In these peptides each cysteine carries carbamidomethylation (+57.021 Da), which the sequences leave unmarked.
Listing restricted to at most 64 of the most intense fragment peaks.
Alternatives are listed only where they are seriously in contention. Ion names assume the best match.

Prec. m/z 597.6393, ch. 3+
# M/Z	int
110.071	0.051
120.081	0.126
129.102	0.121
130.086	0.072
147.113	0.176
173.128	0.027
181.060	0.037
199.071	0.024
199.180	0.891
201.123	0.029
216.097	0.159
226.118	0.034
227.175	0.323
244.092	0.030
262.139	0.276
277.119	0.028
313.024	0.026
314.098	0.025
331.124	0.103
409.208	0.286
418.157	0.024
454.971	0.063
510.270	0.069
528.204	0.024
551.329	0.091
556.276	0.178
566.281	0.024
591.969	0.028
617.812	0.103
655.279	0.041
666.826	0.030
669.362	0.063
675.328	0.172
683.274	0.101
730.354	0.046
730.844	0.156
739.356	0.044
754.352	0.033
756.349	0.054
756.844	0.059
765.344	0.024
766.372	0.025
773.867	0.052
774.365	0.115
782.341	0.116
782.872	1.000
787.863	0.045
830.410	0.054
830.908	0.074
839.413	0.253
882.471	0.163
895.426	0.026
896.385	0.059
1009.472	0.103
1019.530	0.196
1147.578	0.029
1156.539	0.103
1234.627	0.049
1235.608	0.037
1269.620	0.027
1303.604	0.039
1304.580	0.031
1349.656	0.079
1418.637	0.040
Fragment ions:
| m/z | ion |
|---|---|
| 147.113 | y1 |
| 262.139 | y2 |
| 409.208 | y3 |
| 556.276 | y4 |
| 669.362 | y5 |
| 882.471 | y7 |
| 1019.530 | y8 |
| 510.270 | y8 2+ |
| 1147.578 | y9 |
| 1234.627 | y10 |
| 617.812 | y10 2+ |
| 1349.656 | y11 |
| 675.328 | y11 2+ |
| 739.356 | y12 2+ |
| 782.872 | y13 2+ |
| 839.413 | y14 2+ |
| 227.175 | b2 |
| 129.102 | y1-H2O |
| 130.086 | y1-NH3 |
| 766.372 | y6-NH3 |
| 730.354 | y12-H2O 2+ |
| 730.844 | y12-NH3 2+ |
| 773.867 | y13-H2O 2+ |
| 774.365 | y13-NH3 2+ |
| 830.410 | y14-H2O 2+ |
| 830.908 | y14-NH3 2+ |
| 199.180 | a2 |
| 591.969 | p-NH3 3+ |
| 173.128 | int LS-CO |
| 201.123 | int LS |
| 216.097 | int SQ |
| 244.092 | int QD |
| 331.124 | int SQD |
| 418.157 | int SQDS |
| 110.071 | Imm-H |
| 120.081 | Imm-F |
Candidate sequences:
* ILSQDSQHVNLFFDK (99%)
PTMs: none | Precursor mass error: -2.1 ppm | Share of listed intensity explained: 81% | From protein: Centrosomal protein of 162 kDa (CEP162, Q5TB80) | Position in protein: 394-408 | Taxon: Homo sapiens | Measured neutral mass: 1789.896 Da | Order not fixed by the main ion series: V9-N10

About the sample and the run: Source organism: Homo sapiens. Frag. method: HCD.